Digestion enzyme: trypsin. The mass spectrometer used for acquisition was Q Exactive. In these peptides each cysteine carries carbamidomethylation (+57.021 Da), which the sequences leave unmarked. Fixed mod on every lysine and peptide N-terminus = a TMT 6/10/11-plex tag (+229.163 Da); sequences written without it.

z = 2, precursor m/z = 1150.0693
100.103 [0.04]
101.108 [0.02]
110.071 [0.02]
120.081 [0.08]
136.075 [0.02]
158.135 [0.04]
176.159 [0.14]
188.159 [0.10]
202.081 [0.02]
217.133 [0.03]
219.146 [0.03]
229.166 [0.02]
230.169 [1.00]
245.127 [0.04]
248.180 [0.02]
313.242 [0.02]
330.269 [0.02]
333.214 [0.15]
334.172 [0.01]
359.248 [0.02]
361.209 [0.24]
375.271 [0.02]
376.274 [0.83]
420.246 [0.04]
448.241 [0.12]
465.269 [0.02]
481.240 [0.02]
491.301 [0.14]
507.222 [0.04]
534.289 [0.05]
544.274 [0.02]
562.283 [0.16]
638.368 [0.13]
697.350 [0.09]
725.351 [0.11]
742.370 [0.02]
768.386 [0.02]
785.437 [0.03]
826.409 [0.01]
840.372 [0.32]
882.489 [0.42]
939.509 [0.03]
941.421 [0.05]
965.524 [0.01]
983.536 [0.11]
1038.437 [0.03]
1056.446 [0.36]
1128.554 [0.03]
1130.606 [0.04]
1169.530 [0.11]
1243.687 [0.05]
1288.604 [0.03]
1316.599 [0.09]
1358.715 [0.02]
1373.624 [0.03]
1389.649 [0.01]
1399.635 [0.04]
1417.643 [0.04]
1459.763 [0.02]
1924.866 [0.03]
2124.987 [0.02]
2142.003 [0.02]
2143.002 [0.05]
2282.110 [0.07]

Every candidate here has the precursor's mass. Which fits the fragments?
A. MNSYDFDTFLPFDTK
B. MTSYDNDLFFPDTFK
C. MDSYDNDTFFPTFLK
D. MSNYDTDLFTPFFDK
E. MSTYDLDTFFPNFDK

Choice D, MSNYDTDLFTPFFDK.

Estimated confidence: near certain
Matched peaks: 230.169 = intact tag, 376.274 = y1, 882.489 = y5, 1056.446 = b7, 840.372 = b5, 361.209 = b1, 562.283 = b3, 333.214 = a1, 491.301 = y2, 638.368 = y3, 448.241 = b2, 725.351 = b4, 1169.530 = b8, 983.536 = y6, 1316.599 = b9, 697.350 = a4, 120.081 = Imm-F, 1243.687 = y8, 534.289 = a3, 941.421 = b6, 1130.606 = y7, 420.246 = a2, 1417.643 = b10, 245.127 = PF internal, 1399.635 = b10-H2O, 507.222 = PFFD internal, 785.437 = y4, 217.133 = PF-CO internal, 1288.604 = a9, 1038.437 = b7-H2O, 1459.763 = y10, 359.248 = y1-NH3, 202.081 = SN internal, 544.274 = b3-H2O, 136.075 = Imm-Y, 1358.715 = y9, 1389.649 = a10, 965.524 = y6-H2O